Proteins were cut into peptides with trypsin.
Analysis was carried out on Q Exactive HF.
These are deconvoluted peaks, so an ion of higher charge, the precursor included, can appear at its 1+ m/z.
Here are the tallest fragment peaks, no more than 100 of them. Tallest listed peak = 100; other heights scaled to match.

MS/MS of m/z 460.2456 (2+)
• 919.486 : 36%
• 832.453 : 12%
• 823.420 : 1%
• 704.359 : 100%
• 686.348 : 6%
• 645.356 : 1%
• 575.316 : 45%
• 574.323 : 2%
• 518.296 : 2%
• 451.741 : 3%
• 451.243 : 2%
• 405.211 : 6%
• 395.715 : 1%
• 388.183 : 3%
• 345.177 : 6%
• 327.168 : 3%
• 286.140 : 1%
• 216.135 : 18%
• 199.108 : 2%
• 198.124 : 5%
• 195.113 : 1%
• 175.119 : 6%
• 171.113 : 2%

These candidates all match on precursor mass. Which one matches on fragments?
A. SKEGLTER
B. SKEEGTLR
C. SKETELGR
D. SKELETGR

Answer: A

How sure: confident, 99%
Annotation: 175.119 = y1, 405.211 = y3, 518.296 = y4, 575.316 = y5, 704.359 = y6, 832.453 = y7, 216.135 = b2, 345.177 = b3, 388.183 = y3-17, 686.348 = y6-18, 198.124 = b2-18, 199.108 = b2-17, 327.168 = b3-18, 451.243 = prec-18^2, 919.486 = prec, 171.113 = internal-GL